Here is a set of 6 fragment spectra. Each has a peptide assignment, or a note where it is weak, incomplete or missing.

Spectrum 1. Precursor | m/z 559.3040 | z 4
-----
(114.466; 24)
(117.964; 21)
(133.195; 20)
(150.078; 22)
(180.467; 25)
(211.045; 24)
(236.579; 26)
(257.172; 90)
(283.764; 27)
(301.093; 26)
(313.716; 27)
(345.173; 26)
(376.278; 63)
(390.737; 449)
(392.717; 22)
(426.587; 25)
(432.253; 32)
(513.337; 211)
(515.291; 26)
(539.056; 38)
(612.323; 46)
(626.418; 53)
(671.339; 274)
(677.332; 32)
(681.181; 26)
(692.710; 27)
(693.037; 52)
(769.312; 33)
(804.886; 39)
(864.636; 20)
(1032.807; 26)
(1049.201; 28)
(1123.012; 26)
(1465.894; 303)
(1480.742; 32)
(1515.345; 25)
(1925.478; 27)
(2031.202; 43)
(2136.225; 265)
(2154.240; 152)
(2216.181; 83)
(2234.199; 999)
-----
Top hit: [TMT6plex]-S[Phospho]PC[Propionamide]TPK[TMT6plex]EQQLHK[TMT6plex]
Posterior probability: 55%
Lower-ranked matches: [TMT6plex]-SPC[Propionamide]T[Phospho]PK[TMT6plex]EQQLHK[TMT6plex] - 40%
From protein: Microtubule-associated protein 1A (Map1a, Q9QYR6)
Peak identities, assuming the first:
-----
(114.466; 24) "?"
(117.964; 21) "?"
(133.195; 20) "?"
(150.078; 22) "?"
(180.467; 25) "?"
(211.045; 24) "?"
(236.579; 26) "?"
(257.172; 90) "y2++"
(283.764; 27) "?"
(301.093; 26) "?"
(313.716; 27) "y3++"
(345.173; 26) "?"
(376.278; 63) "y1"
(390.737; 449) "?"
(392.717; 22) "?"
(426.587; 25) "?"
(432.253; 32) "?"
(513.337; 211) "y2"
(515.291; 26) "?"
(539.056; 38) "?"
(612.323; 46) "b6++"
(626.418; 53) "y3"
(671.339; 274) "b4-H3PO4"
(677.332; 32) "?"
(681.181; 26) "?"
(692.710; 27) "?"
(693.037; 52) "?"
(769.312; 33) "b4"
(804.886; 39) "b9++"
(864.636; 20) "?"
(1032.807; 26) "?"
(1049.201; 28) "?"
(1123.012; 26) "?"
(1465.894; 303) "y8"
(1480.742; 32) "b8"
(1515.345; 25) "?"
(1925.478; 27) "?"
(2031.202; 43) "?"
(2136.225; 265) "?"
(2154.240; 152) "?"
(2216.181; 83) "?"
(2234.199; 999) "p"
-----

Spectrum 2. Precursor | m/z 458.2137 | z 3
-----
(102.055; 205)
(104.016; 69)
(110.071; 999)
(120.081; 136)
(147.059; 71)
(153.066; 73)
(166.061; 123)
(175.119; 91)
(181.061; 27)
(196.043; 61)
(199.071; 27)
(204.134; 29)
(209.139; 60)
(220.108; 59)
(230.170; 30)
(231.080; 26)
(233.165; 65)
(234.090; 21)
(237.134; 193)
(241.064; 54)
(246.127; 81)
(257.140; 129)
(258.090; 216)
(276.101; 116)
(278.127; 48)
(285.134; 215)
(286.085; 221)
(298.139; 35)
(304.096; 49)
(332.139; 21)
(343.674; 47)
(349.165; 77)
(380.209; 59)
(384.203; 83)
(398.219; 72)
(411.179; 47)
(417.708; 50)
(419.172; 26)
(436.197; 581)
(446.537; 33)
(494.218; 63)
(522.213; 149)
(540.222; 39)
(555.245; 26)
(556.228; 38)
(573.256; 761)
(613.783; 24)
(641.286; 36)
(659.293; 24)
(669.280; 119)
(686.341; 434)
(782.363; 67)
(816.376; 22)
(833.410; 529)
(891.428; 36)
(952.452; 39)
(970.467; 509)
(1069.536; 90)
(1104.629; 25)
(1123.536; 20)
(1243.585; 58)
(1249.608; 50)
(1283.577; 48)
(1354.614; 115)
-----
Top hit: EC[Propionamide]VHFIHSC[Propionamide]R
Posterior probability: 99%
From protein: Dual specificity protein phosphatase 15 (Dusp15, Q8R4V2)
Order taken from the database: none
Peak identities:
-----
(102.055; 205) "a1"
(104.016; 69) "?"
(110.071; 999) "H immonium"
(120.081; 136) "F immonium"
(147.059; 71) "?"
(153.066; 73) "?"
(166.061; 123) "?"
(175.119; 91) "y1"
(181.061; 27) "?"
(196.043; 61) "?"
(199.071; 27) "?"
(204.134; 29) "?"
(209.139; 60) "internal VH-CO"
(220.108; 59) "?"
(230.170; 30) "?"
(231.080; 26) "?"
(233.165; 65) "?"
(234.090; 21) "?"
(237.134; 193) "internal VH"
(241.064; 54) "?"
(246.127; 81) "?"
(257.140; 129) "internal HF-CO"
(258.090; 216) "?"
(276.101; 116) "a2"
(278.127; 48) "y4-H2O++"
(285.134; 215) "internal HF"
(286.085; 221) "b2-H2O"
(298.139; 35) "?"
(304.096; 49) "b2"
(332.139; 21) "y2-NH3"
(343.674; 47) "y5++"
(349.165; 77) "y2"
(380.209; 59) "?"
(384.203; 83) "internal VHF"
(398.219; 72) "internal HFI"
(411.179; 47) "internal C[Propionamide]VH"
(417.708; 50) "?"
(419.172; 26) "y3-NH3"
(436.197; 581) "y3"
(446.537; 33) "?"
(494.218; 63) "?"
(522.213; 149) "b4-H2O"
(540.222; 39) "b4"
(555.245; 26) "y4-H2O"
(556.228; 38) "y4-NH3"
(573.256; 761) "y4"
(613.783; 24) "y9-NH3++"
(641.286; 36) "?"
(659.293; 24) "?"
(669.280; 119) "b5-H2O"
(686.341; 434) "y5"
(782.363; 67) "b6-H2O"
(816.376; 22) "y6-NH3"
(833.410; 529) "y6"
(891.428; 36) "?"
(952.452; 39) "y7-H2O"
(970.467; 509) "y7"
(1069.536; 90) "y8"
(1104.629; 25) "?"
(1123.536; 20) "?"
(1243.585; 58) "y9"
(1249.608; 50) "?"
(1283.577; 48) "?"
(1354.614; 115) "?"
-----

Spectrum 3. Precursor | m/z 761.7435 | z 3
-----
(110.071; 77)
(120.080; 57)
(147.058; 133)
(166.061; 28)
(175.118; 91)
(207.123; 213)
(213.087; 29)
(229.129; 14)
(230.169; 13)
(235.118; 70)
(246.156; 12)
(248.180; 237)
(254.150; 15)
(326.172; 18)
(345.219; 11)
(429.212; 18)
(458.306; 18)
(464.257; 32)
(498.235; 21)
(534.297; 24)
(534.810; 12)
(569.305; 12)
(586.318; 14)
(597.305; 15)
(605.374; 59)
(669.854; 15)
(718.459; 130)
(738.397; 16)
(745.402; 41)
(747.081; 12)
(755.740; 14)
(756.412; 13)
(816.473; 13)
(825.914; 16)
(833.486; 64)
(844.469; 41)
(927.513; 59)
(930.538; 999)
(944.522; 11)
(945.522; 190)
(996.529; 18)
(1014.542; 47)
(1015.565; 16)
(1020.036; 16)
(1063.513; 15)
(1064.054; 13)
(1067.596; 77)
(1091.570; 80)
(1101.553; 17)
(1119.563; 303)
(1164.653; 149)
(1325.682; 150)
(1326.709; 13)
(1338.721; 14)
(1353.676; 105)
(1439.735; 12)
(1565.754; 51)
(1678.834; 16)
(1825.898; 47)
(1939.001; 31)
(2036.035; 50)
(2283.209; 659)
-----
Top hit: [TMT6plex]-Q[Ammonia-loss]GIFSVTC[Propionamide]PHPDIFLVAR
Posterior probability: 70%
Peak identities:
-----
(110.071; 77) "H immonium"
(120.080; 57) "F immonium"
(147.058; 133) "?"
(166.061; 28) "?"
(175.118; 91) "y1"
(207.123; 213) "internal PH-CO"
(213.087; 29) "internal PD"
(229.129; 14) "y2-NH3"
(230.169; 13) "whole tag"
(235.118; 70) "internal PH"
(246.156; 12) "y2"
(248.180; 237) "?"
(254.150; 15) "?"
(326.172; 18) "internal PDI"
(345.219; 11) "y3"
(429.212; 18) "?"
(458.306; 18) "y4"
(464.257; 32) "?"
(498.235; 21) "?"
(534.297; 24) "y9++"
(534.810; 12) "?"
(569.305; 12) "?"
(586.318; 14) "internal PDIFL"
(597.305; 15) "?"
(605.374; 59) "y5"
(669.854; 15) "y11++"
(718.459; 130) "y6"
(738.397; 16) "?"
(745.402; 41) "b5"
(747.081; 12) "?"
(755.740; 14) "p-H2O+++"
(756.412; 13) "?"
(816.473; 13) "a6"
(825.914; 16) "?"
(833.486; 64) "y7"
(844.469; 41) "b6"
(927.513; 59) "b7-H2O"
(930.538; 999) "y8"
(944.522; 11) "?"
(945.522; 190) "b7"
(996.529; 18) "?"
(1014.542; 47) "?"
(1015.565; 16) "?"
(1020.036; 16) "?"
(1063.513; 15) "?"
(1064.054; 13) "?"
(1067.596; 77) "y9"
(1091.570; 80) "a8"
(1101.553; 17) "b8-H2O"
(1119.563; 303) "b8"
(1164.653; 149) "y10"
(1325.682; 150) "a10"
(1326.709; 13) "?"
(1338.721; 14) "?"
(1353.676; 105) "b10"
(1439.735; 12) "y12"
(1565.754; 51) "b12"
(1678.834; 16) "b13"
(1825.898; 47) "b14"
(1939.001; 31) "b15"
(2036.035; 50) "?"
(2283.209; 659) "p"
-----

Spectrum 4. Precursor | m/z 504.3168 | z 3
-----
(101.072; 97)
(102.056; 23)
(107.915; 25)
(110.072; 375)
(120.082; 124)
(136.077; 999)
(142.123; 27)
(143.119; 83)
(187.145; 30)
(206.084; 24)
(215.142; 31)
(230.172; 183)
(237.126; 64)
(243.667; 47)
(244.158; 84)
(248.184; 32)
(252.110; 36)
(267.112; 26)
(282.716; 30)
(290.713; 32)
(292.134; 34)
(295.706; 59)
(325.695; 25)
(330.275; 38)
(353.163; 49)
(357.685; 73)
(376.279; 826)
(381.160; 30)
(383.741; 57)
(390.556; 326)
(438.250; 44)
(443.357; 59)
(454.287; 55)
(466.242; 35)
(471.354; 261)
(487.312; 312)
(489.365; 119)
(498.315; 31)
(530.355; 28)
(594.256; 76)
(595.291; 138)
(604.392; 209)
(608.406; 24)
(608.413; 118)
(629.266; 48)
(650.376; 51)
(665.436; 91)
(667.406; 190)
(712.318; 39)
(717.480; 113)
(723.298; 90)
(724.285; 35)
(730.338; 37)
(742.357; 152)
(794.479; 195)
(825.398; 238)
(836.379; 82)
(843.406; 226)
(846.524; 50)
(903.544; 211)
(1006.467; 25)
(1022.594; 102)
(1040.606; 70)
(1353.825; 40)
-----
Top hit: K[TMT6plex]IHGEIDIK[TMT6plex]
Posterior probability: 90%
Lower-ranked matches: [TMT6plex]-KIHGEIDIK[TMT6plex] - 10%
From protein: Synapsin-1 (Syn1, O88935)
Order taken from the database: K1-I2
Peak identities, assuming the first:
-----
(101.072; 97) "?"
(102.056; 23) "E immonium"
(107.915; 25) "?"
(110.072; 375) "H immonium"
(120.082; 124) "?"
(136.077; 999) "?"
(142.123; 27) "?"
(143.119; 83) "?"
(187.145; 30) "?"
(206.084; 24) "?"
(215.142; 31) "?"
(230.172; 183) "whole tag"
(237.126; 64) "?"
(243.667; 47) "?"
(244.158; 84) "?"
(248.184; 32) "?"
(252.110; 36) "?"
(267.112; 26) "?"
(282.716; 30) "?"
(290.713; 32) "?"
(292.134; 34) "?"
(295.706; 59) "b3-H2O++"
(325.695; 25) "?"
(330.275; 38) "a1"
(353.163; 49) "?"
(357.685; 73) "?"
(376.279; 826) "y1"
(381.160; 30) "?"
(383.741; 57) "?"
(390.556; 326) "?"
(438.250; 44) "?"
(443.357; 59) "a2"
(454.287; 55) "b6++"
(466.242; 35) "?"
(471.354; 261) "b2"
(487.312; 312) "?"
(489.365; 119) "y2"
(498.315; 31) "p-H2O+++"
(530.355; 28) "?"
(594.256; 76) "?"
(595.291; 138) "?"
(604.392; 209) "y3"
(608.406; 24) "?"
(608.413; 118) "b3"
(629.266; 48) "?"
(650.376; 51) "?"
(665.436; 91) "b4"
(667.406; 190) "?"
(712.318; 39) "?"
(717.480; 113) "y4"
(723.298; 90) "?"
(724.285; 35) "?"
(730.338; 37) "?"
(742.357; 152) "?"
(794.479; 195) "b5"
(825.398; 238) "?"
(836.379; 82) "?"
(843.406; 226) "?"
(846.524; 50) "y5"
(903.544; 211) "y6"
(1006.467; 25) "?"
(1022.594; 102) "b7"
(1040.606; 70) "y7"
(1353.825; 40) "?"
-----

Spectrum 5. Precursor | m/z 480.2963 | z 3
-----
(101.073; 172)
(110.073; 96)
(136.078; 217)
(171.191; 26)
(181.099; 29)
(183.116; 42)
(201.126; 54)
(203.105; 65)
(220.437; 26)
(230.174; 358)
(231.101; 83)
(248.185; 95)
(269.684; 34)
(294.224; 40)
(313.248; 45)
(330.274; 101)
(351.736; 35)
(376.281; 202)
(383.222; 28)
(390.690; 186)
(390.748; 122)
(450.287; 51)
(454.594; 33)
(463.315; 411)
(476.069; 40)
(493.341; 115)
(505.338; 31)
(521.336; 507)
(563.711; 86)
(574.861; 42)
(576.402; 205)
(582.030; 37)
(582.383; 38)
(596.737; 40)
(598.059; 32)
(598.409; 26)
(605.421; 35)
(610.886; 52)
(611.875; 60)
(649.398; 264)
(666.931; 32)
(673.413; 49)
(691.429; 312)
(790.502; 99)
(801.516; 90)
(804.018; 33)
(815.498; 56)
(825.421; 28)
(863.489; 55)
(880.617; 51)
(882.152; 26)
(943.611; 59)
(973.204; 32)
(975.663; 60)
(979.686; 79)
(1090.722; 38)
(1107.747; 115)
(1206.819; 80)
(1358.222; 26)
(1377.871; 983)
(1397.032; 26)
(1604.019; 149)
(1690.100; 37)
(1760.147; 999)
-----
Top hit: K[TMT6plex]YQVDLSK[TMT6plex]
Posterior probability: 80%
Peak identities:
-----
(101.073; 172) "Q immonium"
(110.073; 96) "?"
(136.078; 217) "Y immonium"
(171.191; 26) "?"
(181.099; 29) "?"
(183.116; 42) "?"
(201.126; 54) "?"
(203.105; 65) "?"
(220.437; 26) "?"
(230.174; 358) "whole tag"
(231.101; 83) "?"
(248.185; 95) "?"
(269.684; 34) "?"
(294.224; 40) "?"
(313.248; 45) "?"
(330.274; 101) "a1"
(351.736; 35) "?"
(376.281; 202) "y1"
(383.222; 28) "?"
(390.690; 186) "?"
(390.748; 122) "?"
(450.287; 51) "?"
(454.594; 33) "?"
(463.315; 411) "y2"
(476.069; 40) "?"
(493.341; 115) "a2"
(505.338; 31) "?"
(521.336; 507) "b2"
(563.711; 86) "?"
(574.861; 42) "?"
(576.402; 205) "y3"
(582.030; 37) "?"
(582.383; 38) "?"
(596.737; 40) "?"
(598.059; 32) "?"
(598.409; 26) "?"
(605.421; 35) "?"
(610.886; 52) "?"
(611.875; 60) "?"
(649.398; 264) "b3"
(666.931; 32) "?"
(673.413; 49) "y4-H2O"
(691.429; 312) "y4"
(790.502; 99) "y5"
(801.516; 90) "?"
(804.018; 33) "?"
(815.498; 56) "?"
(825.421; 28) "?"
(863.489; 55) "b5"
(880.617; 51) "?"
(882.152; 26) "?"
(943.611; 59) "?"
(973.204; 32) "?"
(975.663; 60) "?"
(979.686; 79) "?"
(1090.722; 38) "?"
(1107.747; 115) "?"
(1206.819; 80) "?"
(1358.222; 26) "?"
(1377.871; 983) "?"
(1397.032; 26) "?"
(1604.019; 149) "?"
(1690.100; 37) "?"
(1760.147; 999) "?"
-----

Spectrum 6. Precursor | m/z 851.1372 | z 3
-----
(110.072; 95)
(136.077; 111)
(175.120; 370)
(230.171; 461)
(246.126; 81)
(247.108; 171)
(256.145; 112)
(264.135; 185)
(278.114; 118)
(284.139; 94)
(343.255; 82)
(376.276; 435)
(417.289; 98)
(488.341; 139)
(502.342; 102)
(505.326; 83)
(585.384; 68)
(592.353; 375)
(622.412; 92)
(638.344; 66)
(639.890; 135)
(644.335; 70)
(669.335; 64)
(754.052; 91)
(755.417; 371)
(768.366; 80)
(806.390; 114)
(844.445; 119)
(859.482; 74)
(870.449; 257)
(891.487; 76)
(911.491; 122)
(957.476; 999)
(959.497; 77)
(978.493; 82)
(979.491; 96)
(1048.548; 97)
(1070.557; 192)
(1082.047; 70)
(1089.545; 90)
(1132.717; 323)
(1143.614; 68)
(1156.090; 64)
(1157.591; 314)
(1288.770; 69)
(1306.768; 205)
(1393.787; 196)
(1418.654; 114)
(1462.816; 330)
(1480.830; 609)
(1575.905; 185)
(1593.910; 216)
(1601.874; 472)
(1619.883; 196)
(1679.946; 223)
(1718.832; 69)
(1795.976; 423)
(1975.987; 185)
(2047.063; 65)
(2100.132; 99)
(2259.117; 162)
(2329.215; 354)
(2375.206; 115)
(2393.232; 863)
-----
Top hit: [TMT6plex]-K[TMT6plex]VFGIEC[Propionamide]SSISDYSEK[TMT6plex] with an M+1 precursor
Posterior probability: 90%
From protein: Protein arginine N-methyltransferase 8 (Prmt8, Q6PAK3)
Order taken from the database: K1-F3, G4-I5
Peak identities:
-----
(110.072; 95) "?"
(136.077; 111) "Y immonium"
(175.120; 370) "?"
(230.171; 461) "whole tag"
(246.126; 81) "?"
(247.108; 171) "?"
(256.145; 112) "?"
(264.135; 185) "?"
(278.114; 118) "?"
(284.139; 94) "?"
(343.255; 82) "?"
(376.276; 435) "y1"
(417.289; 98) "b3++"
(488.341; 139) "?"
(502.342; 102) "b5++"
(505.326; 83) "y2"
(585.384; 68) "?"
(592.353; 375) "y3"
(622.412; 92) "?"
(638.344; 66) "?"
(639.890; 135) "?"
(644.335; 70) "?"
(669.335; 64) "?"
(754.052; 91) "?"
(755.417; 371) "y4"
(768.366; 80) "?"
(806.390; 114) "?"
(844.445; 119) "?"
(859.482; 74) "?"
(870.449; 257) "y5"
(891.487; 76) "?"
(911.491; 122) "?"
(957.476; 999) "y6"
(959.497; 77) "?"
(978.493; 82) "?"
(979.491; 96) "?"
(1048.548; 97) "?"
(1070.557; 192) "y7"
(1082.047; 70) "?"
(1089.545; 90) "?"
(1132.717; 323) "b6"
(1143.614; 68) "?"
(1156.090; 64) "?"
(1157.591; 314) "y8"
(1288.770; 69) "b7-H2O"
(1306.768; 205) "b7"
(1393.787; 196) "b8"
(1418.654; 114) "y10"
(1462.816; 330) "b9-H2O"
(1480.830; 609) "b9"
(1575.905; 185) "b10-H2O"
(1593.910; 216) "b10"
(1601.874; 472) "?"
(1619.883; 196) "?"
(1679.946; 223) "?"
(1718.832; 69) "?"
(1795.976; 423) "b12"
(1975.987; 185) "?"
(2047.063; 65) "?"
(2100.132; 99) "?"
(2259.117; 162) "?"
(2329.215; 354) "?"
(2375.206; 115) "?"
(2393.232; 863) "?"
-----

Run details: This one is from Mus musculus. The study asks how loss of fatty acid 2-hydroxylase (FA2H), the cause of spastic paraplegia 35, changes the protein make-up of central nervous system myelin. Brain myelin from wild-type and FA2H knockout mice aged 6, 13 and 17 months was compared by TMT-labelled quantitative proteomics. Digestion enzyme: trypsin. These spectra were measured on LTQ Orbitrap Velos. The software merged each recognised isotope cluster into one peak at charge 1.